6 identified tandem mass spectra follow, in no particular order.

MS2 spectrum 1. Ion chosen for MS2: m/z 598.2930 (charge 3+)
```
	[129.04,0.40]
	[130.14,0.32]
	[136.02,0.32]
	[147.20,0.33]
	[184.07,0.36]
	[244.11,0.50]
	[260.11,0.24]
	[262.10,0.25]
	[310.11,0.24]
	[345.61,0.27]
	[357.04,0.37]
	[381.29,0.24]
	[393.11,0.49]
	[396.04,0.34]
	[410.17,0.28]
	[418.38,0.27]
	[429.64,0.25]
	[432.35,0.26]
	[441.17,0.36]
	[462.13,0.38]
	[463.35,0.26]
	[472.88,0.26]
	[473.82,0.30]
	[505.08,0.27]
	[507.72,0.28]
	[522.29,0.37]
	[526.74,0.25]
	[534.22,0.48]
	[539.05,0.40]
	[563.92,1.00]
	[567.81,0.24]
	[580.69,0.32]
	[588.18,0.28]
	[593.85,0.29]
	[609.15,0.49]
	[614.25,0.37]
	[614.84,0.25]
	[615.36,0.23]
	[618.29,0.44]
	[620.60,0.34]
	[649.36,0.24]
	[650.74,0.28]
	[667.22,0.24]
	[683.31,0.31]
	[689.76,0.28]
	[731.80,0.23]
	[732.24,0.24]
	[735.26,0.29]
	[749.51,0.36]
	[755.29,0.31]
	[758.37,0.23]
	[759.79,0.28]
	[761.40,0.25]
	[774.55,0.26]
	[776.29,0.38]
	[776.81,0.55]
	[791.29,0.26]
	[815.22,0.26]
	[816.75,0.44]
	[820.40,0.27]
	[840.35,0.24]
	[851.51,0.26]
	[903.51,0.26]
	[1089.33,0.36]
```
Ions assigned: 129.04 [y1-H2O], 136.02 [imm(Y)], 147.20 [y1], 260.11 [y2], 462.13 [y4], 609.15 [b10++], 683.31 [y11++], 732.24 [b12++], 758.37 [b13-H2O++], 776.29 [y13++], 840.35 [y14++]
Top hit: NKDARPQDYQDMAIK - 99%
Modifications: none; Precursor error: -0.1 ppm; Backbone bonds with an ion: 8 of 14; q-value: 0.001; Protein match: Chorismate synthase (aroC, Q110N5); Stretches of unproven order: D3-A4, R5-Q10

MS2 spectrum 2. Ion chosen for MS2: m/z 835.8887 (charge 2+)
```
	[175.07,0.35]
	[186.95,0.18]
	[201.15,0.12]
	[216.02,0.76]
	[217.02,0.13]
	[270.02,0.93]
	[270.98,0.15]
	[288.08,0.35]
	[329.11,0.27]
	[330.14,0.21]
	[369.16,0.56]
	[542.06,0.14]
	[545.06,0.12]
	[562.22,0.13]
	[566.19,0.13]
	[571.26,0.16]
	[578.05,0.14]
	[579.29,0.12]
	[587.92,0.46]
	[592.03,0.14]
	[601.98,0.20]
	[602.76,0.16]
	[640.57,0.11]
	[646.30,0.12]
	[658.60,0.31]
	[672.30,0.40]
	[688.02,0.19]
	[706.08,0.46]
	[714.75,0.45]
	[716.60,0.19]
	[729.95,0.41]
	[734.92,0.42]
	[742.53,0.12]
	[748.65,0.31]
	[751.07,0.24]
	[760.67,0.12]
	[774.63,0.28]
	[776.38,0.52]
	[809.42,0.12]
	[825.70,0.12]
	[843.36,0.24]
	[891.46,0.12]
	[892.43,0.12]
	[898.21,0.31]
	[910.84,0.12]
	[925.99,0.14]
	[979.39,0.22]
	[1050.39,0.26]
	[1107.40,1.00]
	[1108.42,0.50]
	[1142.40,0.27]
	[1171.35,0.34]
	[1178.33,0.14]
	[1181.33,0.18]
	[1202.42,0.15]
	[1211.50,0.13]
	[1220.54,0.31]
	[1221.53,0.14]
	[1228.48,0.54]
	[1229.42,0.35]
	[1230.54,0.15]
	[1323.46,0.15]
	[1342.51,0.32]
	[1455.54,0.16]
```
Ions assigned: 175.07 [y1], 186.95 [b2], 270.02 [b3-H2O], 288.08 [b3], 369.16 [b4-H2O], 646.30 [y6-H2O], 751.07 [y7], 892.43 [a9], 898.21 [y8], 979.39 [a10], 1171.35 [y11]
Top hit: DATVIGTDFSGAM(+15.99)VDR - 90%
Modifications: oxidation on M13; Precursor error: +0.7 ppm; Backbone bonds with an ion: 6 of 15; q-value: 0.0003; Protein match: Pentapeptide repeat (Tery_2129, Q113G1); Stretches of unproven order: D1-A2, V4-I5, G6-D8, S10-D15

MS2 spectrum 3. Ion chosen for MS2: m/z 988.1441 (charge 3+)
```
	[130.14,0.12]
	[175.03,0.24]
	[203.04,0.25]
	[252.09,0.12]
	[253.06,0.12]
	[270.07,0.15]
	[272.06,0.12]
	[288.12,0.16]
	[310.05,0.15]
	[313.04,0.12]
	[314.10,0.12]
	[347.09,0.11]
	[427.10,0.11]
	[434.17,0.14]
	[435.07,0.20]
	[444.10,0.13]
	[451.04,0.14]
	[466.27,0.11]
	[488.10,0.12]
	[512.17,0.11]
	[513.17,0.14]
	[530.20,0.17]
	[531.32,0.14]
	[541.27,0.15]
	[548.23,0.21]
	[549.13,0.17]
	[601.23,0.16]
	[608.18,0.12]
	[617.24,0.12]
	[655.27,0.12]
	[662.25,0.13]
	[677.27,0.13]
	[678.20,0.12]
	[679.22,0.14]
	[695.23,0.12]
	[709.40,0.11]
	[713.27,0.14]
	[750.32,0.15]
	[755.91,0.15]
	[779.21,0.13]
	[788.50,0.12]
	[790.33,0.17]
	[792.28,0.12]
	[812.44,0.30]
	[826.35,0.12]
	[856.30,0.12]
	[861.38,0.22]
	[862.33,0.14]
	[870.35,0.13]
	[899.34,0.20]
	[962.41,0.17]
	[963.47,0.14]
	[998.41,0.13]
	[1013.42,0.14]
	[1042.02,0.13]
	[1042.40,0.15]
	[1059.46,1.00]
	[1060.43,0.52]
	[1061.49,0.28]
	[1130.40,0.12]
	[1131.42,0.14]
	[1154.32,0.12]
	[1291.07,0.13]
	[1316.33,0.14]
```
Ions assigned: 175.03 [a2], 203.04 [b2], 347.09 [y3], 434.17 [y4], 530.20 [y5-H2O or y10++], 548.23 [y5], 677.27 [y6], 750.32 [b7], 790.33 [y7], 856.30 [y16++], 861.38 [y8], 862.33 [y8 isotope], 962.41 [y9], 1042.40 [b19-H2O++ or y10-NH3], 1059.46 [y10], 1060.43 [y10 isotope], 1130.40 [y11]
Top hit: MATGEFIC(+57.02)LLDHDDTLAPTALENSLSK - 99%
Modifications: carbamidomethylation on C8; Precursor error: +0.2 ppm; Backbone bonds with an ion: 12 of 26; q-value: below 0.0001; Protein match: Methyltransferase type 11 (Tery_1479, Q115Q6); Stretches of unproven order: M1-A2, T3-I7, C8-D11, H12-L16, L25-K27

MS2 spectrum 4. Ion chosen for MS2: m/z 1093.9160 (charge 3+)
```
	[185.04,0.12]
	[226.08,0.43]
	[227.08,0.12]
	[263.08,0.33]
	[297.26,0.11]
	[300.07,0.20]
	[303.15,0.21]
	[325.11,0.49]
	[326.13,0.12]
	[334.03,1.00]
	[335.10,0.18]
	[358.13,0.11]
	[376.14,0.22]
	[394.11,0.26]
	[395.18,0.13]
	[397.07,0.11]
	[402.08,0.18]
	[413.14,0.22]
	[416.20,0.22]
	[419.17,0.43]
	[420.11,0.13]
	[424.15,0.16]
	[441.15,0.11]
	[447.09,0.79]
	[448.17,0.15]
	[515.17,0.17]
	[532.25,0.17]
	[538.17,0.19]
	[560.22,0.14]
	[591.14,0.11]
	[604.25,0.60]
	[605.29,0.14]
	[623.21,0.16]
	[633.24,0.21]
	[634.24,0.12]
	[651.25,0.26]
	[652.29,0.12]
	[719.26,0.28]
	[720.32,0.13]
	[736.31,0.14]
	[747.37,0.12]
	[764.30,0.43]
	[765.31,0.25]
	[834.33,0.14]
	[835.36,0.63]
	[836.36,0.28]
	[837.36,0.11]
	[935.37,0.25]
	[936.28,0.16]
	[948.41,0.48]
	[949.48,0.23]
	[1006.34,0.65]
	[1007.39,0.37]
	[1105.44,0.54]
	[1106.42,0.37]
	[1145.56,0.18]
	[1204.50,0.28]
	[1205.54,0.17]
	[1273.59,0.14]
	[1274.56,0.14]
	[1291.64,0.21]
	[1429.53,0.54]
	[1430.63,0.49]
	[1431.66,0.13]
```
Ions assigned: 263.08 [b2], 303.15 [y3], 334.03 [b3], 413.14 [b8++], 416.20 [y4], 419.17 [a4], 447.09 [b4], 448.17 [b4 isotope], 532.25 [a5], 560.22 [b5], 604.25 [y6], 605.29 [y6 isotope], 719.26 [y7], 720.32 [y7 isotope], 736.31 [b7-H2O], 834.33 [y8], 935.37 [y9], 936.28 [y9 isotope], 1006.34 [y10], 1007.39 [y10 isotope], 1105.44 [y11], 1106.42 [y11 isotope], 1204.50 [y12], 1205.54 [y12 isotope], 1429.53 [y14], 1430.63 [y14 isotope]
Top hit: FDAILPPAQGSILAIGASQPQVVATDDGMIGVK - 90%
Modifications: none; Precursor error: +1.3 ppm; Backbone bonds with an ion: 15 of 32; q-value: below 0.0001; Protein match: Dihydrolipoamide acetyltransferase component of pyruvate dehydrogenase complex (Tery_1831, Q114I7); Stretches of unproven order: F1-D2, P6-A8, Q9-Q19, P20-Q21, G28-M29, G31-K33

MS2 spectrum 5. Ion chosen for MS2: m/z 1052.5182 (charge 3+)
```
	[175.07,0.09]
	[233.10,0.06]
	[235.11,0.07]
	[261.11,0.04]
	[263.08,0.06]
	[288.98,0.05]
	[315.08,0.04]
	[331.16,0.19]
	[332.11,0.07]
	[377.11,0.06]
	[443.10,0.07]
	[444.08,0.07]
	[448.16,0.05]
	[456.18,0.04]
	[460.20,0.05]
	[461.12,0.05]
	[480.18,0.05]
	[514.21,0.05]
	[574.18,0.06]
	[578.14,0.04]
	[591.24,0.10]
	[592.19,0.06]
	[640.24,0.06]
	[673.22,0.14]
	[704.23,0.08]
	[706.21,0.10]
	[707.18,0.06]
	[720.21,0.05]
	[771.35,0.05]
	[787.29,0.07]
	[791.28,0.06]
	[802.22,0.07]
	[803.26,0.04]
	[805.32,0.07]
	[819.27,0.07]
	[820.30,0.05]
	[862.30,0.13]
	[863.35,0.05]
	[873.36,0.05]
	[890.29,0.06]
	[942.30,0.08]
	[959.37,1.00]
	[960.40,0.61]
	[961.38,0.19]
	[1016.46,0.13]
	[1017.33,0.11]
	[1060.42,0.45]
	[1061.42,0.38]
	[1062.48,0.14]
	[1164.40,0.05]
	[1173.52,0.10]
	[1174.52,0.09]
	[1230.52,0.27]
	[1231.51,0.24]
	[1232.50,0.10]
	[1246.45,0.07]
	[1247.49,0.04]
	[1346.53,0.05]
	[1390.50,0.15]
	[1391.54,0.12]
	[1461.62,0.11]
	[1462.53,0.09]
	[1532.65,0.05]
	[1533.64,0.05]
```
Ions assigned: 175.07 [y1], 235.11 [a2], 263.08 [b2], 331.16 [y3], 377.11 [b3], 443.10 [y4-NH3], 448.16 [b4], 460.20 [y4], 480.18 [y9++], 574.18 [y5-NH3], 591.24 [y5], 704.23 [y6], 706.21 [b6], 707.18 [b6 isotope], 787.29 [y7-H2O], 791.28 [a7], 802.22 [b7-NH3], 805.32 [y7], 819.27 [b7], 862.30 [y8], 863.35 [y8 isotope], 873.36 [b8-NH3], 890.29 [b8], 942.30 [y9-NH3], 959.37 [y9], 960.40 [y9 isotope], 1016.46 [b10-H2O], 1060.42 [y10], 1173.52 [y11], 1174.52 [y11 isotope], 1230.52 [y12], 1231.51 [y12 isotope], 1246.45 [b12-H2O], 1346.53 [b13-NH3], 1390.50 [y13], 1391.54 [y13 isotope], 1461.62 [y14], 1462.53 [y14 isotope], 1532.65 [y15], 1533.64 [y15 isotope]
Top hit: VYNAEELASGETVLFAAC(+57.02)GITPGTLMEGVR - 99%
Modifications: carbamidomethylation on C18; Precursor error: +0.4 ppm; Backbone bonds with an ion: 20 of 29; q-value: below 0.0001; Protein match: D-fructose 1,6-bisphosphatase class 2/sedoheptulose 1,7-bisphosphatase (Tery_0948, Q117I5); Stretches of unproven order: V1-Y2, S9-F15, G28-V29

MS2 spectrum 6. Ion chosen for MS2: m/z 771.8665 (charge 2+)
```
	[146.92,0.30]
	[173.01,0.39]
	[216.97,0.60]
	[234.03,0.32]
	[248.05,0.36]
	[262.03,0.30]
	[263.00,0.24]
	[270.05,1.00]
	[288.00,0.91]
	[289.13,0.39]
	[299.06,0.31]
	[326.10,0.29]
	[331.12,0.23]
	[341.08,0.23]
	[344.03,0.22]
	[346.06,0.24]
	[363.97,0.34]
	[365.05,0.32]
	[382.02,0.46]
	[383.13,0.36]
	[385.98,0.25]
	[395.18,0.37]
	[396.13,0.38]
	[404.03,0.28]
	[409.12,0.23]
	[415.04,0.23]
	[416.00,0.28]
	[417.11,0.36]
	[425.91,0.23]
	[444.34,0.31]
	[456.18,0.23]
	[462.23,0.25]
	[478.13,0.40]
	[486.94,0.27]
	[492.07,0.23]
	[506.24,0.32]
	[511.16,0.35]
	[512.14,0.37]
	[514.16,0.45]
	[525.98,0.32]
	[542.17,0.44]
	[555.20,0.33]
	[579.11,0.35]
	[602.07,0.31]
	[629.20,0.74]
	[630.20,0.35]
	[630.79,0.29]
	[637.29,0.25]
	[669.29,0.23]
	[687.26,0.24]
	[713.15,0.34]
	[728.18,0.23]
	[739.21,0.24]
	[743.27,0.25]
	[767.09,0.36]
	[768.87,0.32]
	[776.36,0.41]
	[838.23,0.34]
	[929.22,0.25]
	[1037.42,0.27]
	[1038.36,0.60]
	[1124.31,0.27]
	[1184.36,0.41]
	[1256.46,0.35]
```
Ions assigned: 146.92 [y1], 248.05 [y2], 270.05 [b3-H2O], 288.00 [b3], 331.12 [a4], 341.08 [b4-H2O], 395.18 [y3], 462.23 [y7++], 478.13 [a5], 506.24 [b5], 542.17 [y4], 629.20 [y5], 630.20 [y5 isotope], 739.21 [a7], 767.09 [b7], 776.36 [y6], 1037.42 [y8], 1184.36 [y9]
Top hit: ASEAFNFFSFFTK - 99%
Modifications: none; Precursor error: -0.4 ppm; Backbone bonds with an ion: 10 of 12; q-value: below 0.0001; Protein match: Peptidase M14, carboxypeptidase A (Tery_2921, Q110I7); Stretches of unproven order: A1-E3

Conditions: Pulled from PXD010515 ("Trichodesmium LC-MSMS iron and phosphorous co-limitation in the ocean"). In terms of species, the sample is from Trichodesmium erythraeum IMS101. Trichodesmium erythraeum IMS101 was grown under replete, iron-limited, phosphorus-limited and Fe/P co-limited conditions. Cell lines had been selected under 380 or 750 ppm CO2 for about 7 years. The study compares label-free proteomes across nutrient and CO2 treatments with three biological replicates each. Recorded for this sample: strain: IMS101. Proteolysis: trypsin. Spectra from Orbitrap Fusion. Expect fragment mass errors of up to 0.5 m/z.